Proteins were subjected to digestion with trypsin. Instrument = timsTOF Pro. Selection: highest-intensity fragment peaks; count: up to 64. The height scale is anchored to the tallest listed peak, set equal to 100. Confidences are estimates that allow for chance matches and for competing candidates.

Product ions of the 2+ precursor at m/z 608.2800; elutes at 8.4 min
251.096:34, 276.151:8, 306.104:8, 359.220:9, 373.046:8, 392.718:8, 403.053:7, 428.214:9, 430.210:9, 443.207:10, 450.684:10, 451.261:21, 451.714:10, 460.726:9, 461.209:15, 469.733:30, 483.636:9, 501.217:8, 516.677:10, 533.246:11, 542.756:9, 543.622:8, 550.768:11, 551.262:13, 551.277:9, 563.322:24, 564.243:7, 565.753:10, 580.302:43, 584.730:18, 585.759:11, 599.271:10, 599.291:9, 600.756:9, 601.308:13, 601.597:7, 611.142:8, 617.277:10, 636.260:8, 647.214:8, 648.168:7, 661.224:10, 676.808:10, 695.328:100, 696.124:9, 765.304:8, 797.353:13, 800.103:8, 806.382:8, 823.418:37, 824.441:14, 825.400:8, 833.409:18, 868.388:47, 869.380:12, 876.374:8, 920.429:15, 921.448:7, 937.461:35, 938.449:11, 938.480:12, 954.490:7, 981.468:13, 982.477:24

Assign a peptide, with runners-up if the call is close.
{"DYNKDEIYR": 0.99}

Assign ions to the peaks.
a2	251.096
y3	451.261
y7-NH3++	460.726
y8++	550.768
y4	580.302
prec-H2O++	599.271
b5	636.260
y5	695.328
b6	765.304
y6-NH3	806.382
y6	823.418
y7-NH3	920.429
y7	937.461

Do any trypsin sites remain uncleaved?
1; cleavage was missed after K4.

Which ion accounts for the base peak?
m/z 695.328 corresponds to y5, i.e. the last 5 residues (DEIYR), charge 1+.

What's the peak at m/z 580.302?
The ion observed at m/z 580.302 is y4. It represents the last 4 residues (EIYR), charge 1+.